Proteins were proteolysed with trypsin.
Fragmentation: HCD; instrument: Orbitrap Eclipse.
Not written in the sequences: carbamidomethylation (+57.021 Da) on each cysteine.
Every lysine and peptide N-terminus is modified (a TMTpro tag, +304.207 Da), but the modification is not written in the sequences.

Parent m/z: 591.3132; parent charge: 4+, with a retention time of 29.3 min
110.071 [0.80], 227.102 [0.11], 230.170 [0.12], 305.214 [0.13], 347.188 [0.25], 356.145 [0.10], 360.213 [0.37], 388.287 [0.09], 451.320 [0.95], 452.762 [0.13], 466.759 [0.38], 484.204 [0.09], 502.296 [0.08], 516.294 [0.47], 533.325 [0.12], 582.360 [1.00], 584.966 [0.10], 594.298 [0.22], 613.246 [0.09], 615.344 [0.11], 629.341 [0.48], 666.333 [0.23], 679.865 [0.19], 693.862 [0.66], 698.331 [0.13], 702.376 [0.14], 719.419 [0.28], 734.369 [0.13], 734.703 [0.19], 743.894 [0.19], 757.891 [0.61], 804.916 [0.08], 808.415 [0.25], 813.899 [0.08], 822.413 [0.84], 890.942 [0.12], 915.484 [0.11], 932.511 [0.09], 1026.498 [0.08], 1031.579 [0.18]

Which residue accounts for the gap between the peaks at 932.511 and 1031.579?
The step is 99.068; valine (V) has residue mass 99.068 and matches it.

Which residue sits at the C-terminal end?
K, lysine.

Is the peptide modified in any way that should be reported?
None.

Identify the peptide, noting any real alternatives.
IDRNEVPEEQEHMK
Match confidence: very strong, 99%
Runners-up: none found

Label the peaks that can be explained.
immonium H (110.071), int. PE (227.102), cleaved tag (305.214), int. PEE (356.145), y3²⁺ (360.213), y1 (451.320), b5²⁺ (466.759), int. PEEQ (484.204), b6²⁺ (516.294), b2 (533.325), y2 (582.360), b12³⁺ (594.298), int. PEEQE (613.246), b8²⁺ (629.341), y8²⁺ (666.333), b9²⁺ (693.862), y3 (719.419), b10²⁺ (757.891), b11-NH3²⁺ (813.899), b11²⁺ (822.413), b12²⁺ (890.942), b5-NH3 (915.484), b5 (932.511), b6 (1031.579)